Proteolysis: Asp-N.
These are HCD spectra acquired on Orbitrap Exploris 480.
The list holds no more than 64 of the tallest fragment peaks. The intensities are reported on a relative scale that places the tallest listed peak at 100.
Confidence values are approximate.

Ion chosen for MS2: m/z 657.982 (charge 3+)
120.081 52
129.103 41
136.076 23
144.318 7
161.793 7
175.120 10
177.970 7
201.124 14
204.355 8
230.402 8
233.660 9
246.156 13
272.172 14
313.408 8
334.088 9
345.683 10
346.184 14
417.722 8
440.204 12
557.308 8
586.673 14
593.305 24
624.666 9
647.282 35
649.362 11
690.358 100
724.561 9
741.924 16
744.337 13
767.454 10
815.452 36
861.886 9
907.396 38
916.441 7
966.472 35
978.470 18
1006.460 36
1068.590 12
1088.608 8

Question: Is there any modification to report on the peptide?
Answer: Nope.

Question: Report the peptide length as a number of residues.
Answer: A total of 16 residues.

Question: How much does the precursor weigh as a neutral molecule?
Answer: Evaluating 3 × (m/z − 1.00728) gives 1970.924 Da.

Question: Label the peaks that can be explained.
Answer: Imm-F = 120.081, Imm-Y = 136.076, y1 = 175.120, y2 = 272.172, y6 2+ = 345.683, y5 = 593.305, b5 = 647.282, y6 = 690.358, b6 = 744.337, b7 = 907.396, y8 = 966.472, a8 = 978.470, b8 = 1006.460

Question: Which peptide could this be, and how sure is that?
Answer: DYRPDPYVFEPSYAPR
Confidence in the match: confident, 99%

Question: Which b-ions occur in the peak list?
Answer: b5, b6, b7 and b8.

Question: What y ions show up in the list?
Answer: y1, y2, y5, y6 and y8.

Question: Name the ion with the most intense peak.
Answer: The peak at m/z 690.358 is the ion y6, which here means the last 6 residues (PSYAPR), charge 1+.

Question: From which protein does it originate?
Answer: Uncharacterized protein LOC113493551 isoform X1 (LOC113493551, A0A7E5VGK8), residues 439 to 454.